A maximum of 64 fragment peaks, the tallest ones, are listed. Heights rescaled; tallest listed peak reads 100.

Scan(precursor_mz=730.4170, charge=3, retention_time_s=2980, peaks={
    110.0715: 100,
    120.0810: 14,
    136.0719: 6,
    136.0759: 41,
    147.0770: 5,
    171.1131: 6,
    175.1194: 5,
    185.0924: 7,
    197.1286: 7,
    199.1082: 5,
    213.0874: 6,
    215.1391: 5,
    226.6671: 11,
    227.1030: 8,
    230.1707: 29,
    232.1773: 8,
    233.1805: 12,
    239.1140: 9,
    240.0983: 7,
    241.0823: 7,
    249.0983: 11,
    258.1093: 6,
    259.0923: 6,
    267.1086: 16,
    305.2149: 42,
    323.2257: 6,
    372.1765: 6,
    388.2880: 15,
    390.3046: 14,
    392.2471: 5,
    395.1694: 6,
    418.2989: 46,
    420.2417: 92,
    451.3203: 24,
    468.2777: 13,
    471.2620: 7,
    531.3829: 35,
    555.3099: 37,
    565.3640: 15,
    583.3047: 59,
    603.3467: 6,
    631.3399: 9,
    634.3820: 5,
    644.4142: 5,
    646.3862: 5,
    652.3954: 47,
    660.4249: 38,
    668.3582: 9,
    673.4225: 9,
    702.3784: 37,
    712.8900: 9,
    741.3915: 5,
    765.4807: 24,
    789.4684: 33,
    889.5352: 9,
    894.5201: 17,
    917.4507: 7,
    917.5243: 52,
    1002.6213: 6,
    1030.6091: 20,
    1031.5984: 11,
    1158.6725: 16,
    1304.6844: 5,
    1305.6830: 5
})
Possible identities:
- [TMTpro]-LLEEQLQHEISNK[TMTpro] | 0.99
Elemental formula: C84[13C]14H163N21[15N]4O30; Theoretical neutral mass: 2188.2349 Da; Error: -2.6 ppm; Cleavages seen: 12 of 12; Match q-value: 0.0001; Protein: Kinectin (KTN1, Q86UP2); Organism: Homo sapiens; Precursor neutral mass: 2188.229 Da; Residues whose order the peaks leave open: none
Peak assignments:
110.0715	immonium H
917.5243	b5
652.3954	y3
418.2989	b1
305.2149	intact tag
660.4249	b3
531.3829	b2
789.4684	b4
451.3203	y1
765.4807	y4
1030.6091	b6
894.5201	y5
1158.6725	b7
267.1086	HE internal
565.3640	y2
390.3046	a1
249.0983	HE-H2O internal
889.5352	a5
239.1140	HE-CO internal
712.8900	b9^2+
240.0983	EQ-H2O internal
241.0823	EE-H2O internal
259.0923	EE internal
1002.6213	a6
258.1093	EQ internal
372.1765	LEE internal
395.1694	QHE internal
634.3820	y3-H2O

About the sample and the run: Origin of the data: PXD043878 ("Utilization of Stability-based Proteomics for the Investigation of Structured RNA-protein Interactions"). Sample origin: Homo sapiens. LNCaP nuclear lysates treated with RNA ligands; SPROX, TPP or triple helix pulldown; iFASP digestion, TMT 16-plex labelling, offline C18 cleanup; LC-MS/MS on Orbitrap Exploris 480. The sample: strain: LNCaP; material: nuclear lysate. Protein digestion was performed with trypsin. Instrument: Orbitrap Exploris 480; fragmentation: HCD.